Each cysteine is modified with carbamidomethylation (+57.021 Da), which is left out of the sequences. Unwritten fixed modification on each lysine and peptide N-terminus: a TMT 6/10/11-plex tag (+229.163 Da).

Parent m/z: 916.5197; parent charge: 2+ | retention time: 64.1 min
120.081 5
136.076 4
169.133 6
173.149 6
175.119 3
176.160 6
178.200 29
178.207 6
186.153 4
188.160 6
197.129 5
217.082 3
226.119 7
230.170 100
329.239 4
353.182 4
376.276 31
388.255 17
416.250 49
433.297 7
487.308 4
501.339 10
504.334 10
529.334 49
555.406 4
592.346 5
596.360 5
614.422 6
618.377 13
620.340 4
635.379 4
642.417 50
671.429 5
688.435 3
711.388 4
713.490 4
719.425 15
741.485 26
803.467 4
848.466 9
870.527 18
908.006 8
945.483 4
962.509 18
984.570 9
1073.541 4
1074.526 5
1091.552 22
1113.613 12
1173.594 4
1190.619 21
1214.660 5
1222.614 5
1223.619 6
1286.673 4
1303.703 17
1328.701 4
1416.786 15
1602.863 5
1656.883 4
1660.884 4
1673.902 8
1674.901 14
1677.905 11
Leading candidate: WLLVENETNQK (0.99)
Calculated mass: 1831.0245 Da
Precursor error: +0.2 ppm
Bond coverage: 10 of 10
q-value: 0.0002
Source protein: von Willebrand factor A domain-containing protein 8 (Vwa8, Q8CC88)
Protein positions: 1279-1289
Order not shown by the fragments: none
Annotation:
ion	m/z
y1 +K	376.276
y2 +Q	504.334
y3 +N	618.377
y4 +T	719.425
y5 +E	848.466
y6 +N	962.509
y7 +E	1091.552
y8 +V	1190.619
y9 +L	1303.703
y10 +L	1416.786
b1 +W	416.250
b2 +L	529.334
b3 +L	642.417
b4 +V	741.485
b5 +E	870.527
b6 +N	984.570
b7 +E	1113.613
b8 +T	1214.660
b9 +N	1328.701
y2-NH3	487.308
y6-NH3	945.483
y7-H2O	1073.541
y7-NH3	1074.526
y8-NH3	1173.594
y9-NH3	1286.673
a1	388.255
a2	501.339
a3	614.422
a4	713.490
precursor-NH3++	908.006
intact tag	230.170

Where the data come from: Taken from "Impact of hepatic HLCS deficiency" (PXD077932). Organism of origin: Mus musculus. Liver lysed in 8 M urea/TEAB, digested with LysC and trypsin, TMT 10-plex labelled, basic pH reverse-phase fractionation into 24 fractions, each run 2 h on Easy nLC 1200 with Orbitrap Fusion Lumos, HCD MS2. Experimental condition: run type: fraction series; material: liver; genotype: Hlcs floxed; time: 24 h fasted; tmt mix: eGFP-injected control and iCre-injected Hlcs liver knockout; fraction: 10. Digestion enzyme: trypsin. Spectra were acquired by HCD fragmentation; the instrument was Orbitrap Fusion Lumos.